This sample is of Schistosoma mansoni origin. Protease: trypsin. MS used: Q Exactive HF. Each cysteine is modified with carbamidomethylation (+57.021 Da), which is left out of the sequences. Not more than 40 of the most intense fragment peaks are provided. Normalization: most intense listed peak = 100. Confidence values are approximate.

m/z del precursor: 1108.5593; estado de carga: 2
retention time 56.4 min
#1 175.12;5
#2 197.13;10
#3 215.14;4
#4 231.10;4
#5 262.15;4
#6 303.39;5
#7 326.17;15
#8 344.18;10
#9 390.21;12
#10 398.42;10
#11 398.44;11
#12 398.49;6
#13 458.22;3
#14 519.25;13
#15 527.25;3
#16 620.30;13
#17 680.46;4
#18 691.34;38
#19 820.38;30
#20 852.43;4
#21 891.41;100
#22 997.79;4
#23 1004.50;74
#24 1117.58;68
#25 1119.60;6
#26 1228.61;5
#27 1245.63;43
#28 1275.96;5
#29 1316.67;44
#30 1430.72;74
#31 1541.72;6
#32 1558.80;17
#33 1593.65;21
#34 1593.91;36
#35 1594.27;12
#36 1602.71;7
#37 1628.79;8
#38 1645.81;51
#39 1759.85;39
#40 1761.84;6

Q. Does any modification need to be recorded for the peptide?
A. Negative.

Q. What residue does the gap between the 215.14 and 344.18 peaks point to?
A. The two peaks differ by 129.04; this matches glutamate (E), residue mass 129.04.

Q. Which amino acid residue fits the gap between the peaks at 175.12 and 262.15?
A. Here the gap is 87.03, a match for serine (S) with its residue mass of 87.03.

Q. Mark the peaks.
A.
y1: 175.12
b2-H2O: 197.13
b2: 215.14
int(TE): 231.10
y2: 262.15
b3-H2O: 326.17
b3: 344.18
y3: 390.21
int(TELN): 458.22
y4: 519.25
y5: 620.30
y6: 691.34
y7: 820.38
y8: 891.41
y9: 1004.50
y10: 1117.58
y11-NH3: 1228.61
y11: 1245.63
y12: 1316.67
y13: 1430.72
y14: 1558.80
y15-NH3: 1628.79
y15: 1645.81
y16: 1759.85

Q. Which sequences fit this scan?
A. ITELNSQNAQLIAEATEQSR
Probability: 99%
Runners-up: nothing close

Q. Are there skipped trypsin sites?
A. It has none.

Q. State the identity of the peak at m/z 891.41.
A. m/z 891.41 is y8: the last 8 residues (AEATEQSR), charge 1+.